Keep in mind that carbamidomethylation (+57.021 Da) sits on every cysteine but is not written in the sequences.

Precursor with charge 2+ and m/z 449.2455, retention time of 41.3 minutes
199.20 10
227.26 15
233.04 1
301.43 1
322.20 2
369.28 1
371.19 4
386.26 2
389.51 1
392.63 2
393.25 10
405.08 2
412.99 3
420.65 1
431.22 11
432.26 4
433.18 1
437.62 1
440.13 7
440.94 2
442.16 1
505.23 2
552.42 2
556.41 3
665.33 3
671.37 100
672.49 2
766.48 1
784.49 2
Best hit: LLYADFR (highly likely, 95%)
PTMs: none
Molecular formula: C43H64N10O11
Calculated monoisotopic mass: 896.4756 Da
Explained intensity: 66%
Protein: Myosin-7B (Myh7b, A2AQP0)
Protein positions: 720-726
Organism: Mus musculus
Order taken from the database: Y3-D5, F6-R7
Peak assignments:
| m/z | ion |
|---|---|
| 199.20 | a2 |
| 227.26 | b2 |
| 322.20 | y2 |
| 671.37 | y5 |
| 672.49 | y5 M+1 |
| 784.49 | y6 |

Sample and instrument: Organism: Mus musculus. Recorded for this sample: material: heart ventricle lysate; treatment: anti-RyR2 antibody. enzyme=trypsin. Instrument = LTQ Orbitrap Discovery; fragmentation = CID. Fragment tolerance: 0.5 m/z.